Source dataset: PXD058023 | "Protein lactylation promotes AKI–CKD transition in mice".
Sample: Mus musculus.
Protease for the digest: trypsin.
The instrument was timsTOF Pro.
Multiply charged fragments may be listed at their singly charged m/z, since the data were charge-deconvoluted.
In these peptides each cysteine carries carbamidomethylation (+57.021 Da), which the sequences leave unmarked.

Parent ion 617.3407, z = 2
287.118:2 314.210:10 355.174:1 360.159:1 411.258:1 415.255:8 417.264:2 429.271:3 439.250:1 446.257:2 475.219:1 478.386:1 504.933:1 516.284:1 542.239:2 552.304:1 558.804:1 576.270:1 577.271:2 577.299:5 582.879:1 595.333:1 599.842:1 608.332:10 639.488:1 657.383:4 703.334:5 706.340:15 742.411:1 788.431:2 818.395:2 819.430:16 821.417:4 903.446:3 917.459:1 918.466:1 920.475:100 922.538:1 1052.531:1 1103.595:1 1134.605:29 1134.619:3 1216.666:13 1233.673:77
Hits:
  VK(+86.04)TLEMEVAK (confidence 0.90)
PTMs: hydroxyisobutyrylation on K2; Elemental formula: C54H96N12O18S; Calculated mass: 1232.6686 Da; Precursor error: -1.4 ppm; Explained intensity: 85%; Bonds covered: 7 of 9; Protein: Plasmalemma vesicle-associated protein (Plvap, Q91VC4)
Marked peaks:
- 920.475: y8
- 1233.673: parent
- 1134.605: y9
- 819.430: y7
- 706.340: y6
- 608.332: parent-H2O^2+
- 314.210: b2
- 415.255: b3
- 577.299: y5
- 657.383: b5
- 429.271: int K(+86.04)TL
- 903.446: y8-NH3
- 446.257: y4
- 788.431: b6
- 360.159: int MEV
- 918.466: b7 isotope
- 411.258: int K(+86.04)TL-H2O
- 917.459: b7
- 558.804: y9-H2O^2+
- 475.219: int TLEM